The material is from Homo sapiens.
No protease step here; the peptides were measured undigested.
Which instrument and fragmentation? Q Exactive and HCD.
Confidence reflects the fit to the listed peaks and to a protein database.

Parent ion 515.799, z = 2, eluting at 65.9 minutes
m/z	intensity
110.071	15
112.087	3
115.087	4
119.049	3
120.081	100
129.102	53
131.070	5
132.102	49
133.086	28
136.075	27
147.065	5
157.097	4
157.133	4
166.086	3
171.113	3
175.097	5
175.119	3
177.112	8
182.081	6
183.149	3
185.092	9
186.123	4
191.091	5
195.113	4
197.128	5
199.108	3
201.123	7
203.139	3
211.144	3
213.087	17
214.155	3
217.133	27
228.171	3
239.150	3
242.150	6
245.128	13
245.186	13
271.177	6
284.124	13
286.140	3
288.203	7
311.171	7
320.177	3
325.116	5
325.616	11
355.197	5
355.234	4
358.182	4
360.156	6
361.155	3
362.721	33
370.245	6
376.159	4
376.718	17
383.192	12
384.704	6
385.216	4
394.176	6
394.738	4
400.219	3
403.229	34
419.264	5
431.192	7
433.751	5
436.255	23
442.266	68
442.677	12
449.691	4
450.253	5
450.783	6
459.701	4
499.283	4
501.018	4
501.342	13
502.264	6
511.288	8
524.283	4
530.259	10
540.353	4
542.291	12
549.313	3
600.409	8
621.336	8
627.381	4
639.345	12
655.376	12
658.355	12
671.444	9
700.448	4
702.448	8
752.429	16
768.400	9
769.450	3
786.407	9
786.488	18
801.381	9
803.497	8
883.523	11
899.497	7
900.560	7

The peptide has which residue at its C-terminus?
The residue is leucine or isoleucine (L/I).

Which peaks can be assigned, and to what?
132.102 y1 | 245.186 y2 | 501.342 y4 | 600.409 y5 | 671.444 y6 | 883.523 y8 | 442.266 y8++ | 245.128 b2 | 360.156 b3 | 431.192 b4 | 530.259 b5 | 658.355 b6 | 786.407 b7 | 899.497 b8 | 450.253 b8++ | 355.234 y3-H2O | 769.450 y7-NH3 | 433.751 y8-NH3++ | 768.400 b7-H2O | 384.704 b7-H2O++ | 217.133 a2 | 502.264 a5 | 284.124 int(PDA) | 286.140 int(DAV) | 370.245 int(KQI) | 383.192 int(PDAV) | 511.288 int(PDAVK) | 639.345 int(PDAVKQ) | 120.081 Imm-F

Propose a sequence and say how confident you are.
FPDAVKQIL
Conf.: 99%